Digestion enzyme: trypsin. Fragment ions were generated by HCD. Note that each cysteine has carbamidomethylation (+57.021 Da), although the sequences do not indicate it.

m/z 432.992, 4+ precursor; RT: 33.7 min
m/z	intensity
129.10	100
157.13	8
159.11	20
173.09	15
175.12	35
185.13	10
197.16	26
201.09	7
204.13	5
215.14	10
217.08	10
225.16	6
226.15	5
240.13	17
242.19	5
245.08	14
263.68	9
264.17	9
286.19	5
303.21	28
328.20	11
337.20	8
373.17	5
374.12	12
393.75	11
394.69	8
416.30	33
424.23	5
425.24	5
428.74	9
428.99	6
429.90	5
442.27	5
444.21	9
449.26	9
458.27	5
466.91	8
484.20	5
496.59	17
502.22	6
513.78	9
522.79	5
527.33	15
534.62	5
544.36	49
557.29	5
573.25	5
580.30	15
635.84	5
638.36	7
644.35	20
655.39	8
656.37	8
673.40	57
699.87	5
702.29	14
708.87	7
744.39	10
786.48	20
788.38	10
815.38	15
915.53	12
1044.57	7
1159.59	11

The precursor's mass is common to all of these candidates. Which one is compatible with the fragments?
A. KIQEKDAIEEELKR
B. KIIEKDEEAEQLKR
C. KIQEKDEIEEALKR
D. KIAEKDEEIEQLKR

D, KIAEKDEEIEQLKR. The matched b and y ions number 6 for A, 10 for B, 7 for C and 21 for D.

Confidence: 0.99
Peak annotations:
- internal IA-28, 157.13
- internal AE-28, 173.09
- y_1, 175.12
- internal IA, 185.13
- internal AE, 201.09
- internal DE-28, 217.08
- b_2-17, 225.16
- b_2, 242.19
- internal DE, 245.08
- y_4-17^2, 264.17
- y_2-17, 286.19
- y_2, 303.21
- y_5-18^2, 328.20
- y_5^2, 337.20
- internal EKD, 373.17
- internal DEE, 374.12
- y_6^2, 393.75
- y_3, 416.30
- b_4-17, 425.24
- precursor-17^4, 428.74
- precursor-17^4 iso1, 428.99
- y_10^3, 429.90
- b_4, 442.27
- internal AEKD, 444.21
- y_7-18^2, 449.26
- y_7^2, 458.27
- y_12^3, 496.59
- internal EKDE, 502.22
- y_8-18^2, 513.78
- y_8^2, 522.79
- y_4-17, 527.33
- y_4, 544.36
- y_9^2, 580.30
- y_10-17^2, 635.84
- y_10^2, 644.35
- y_5-18, 655.39
- y_5-17, 656.37
- y_5, 673.40
- y_11-18^2, 699.87
- y_11^2, 708.87
- y_12^2, 744.39
- y_6, 786.48
- y_7, 915.53
- y_8, 1044.57
- y_9, 1159.59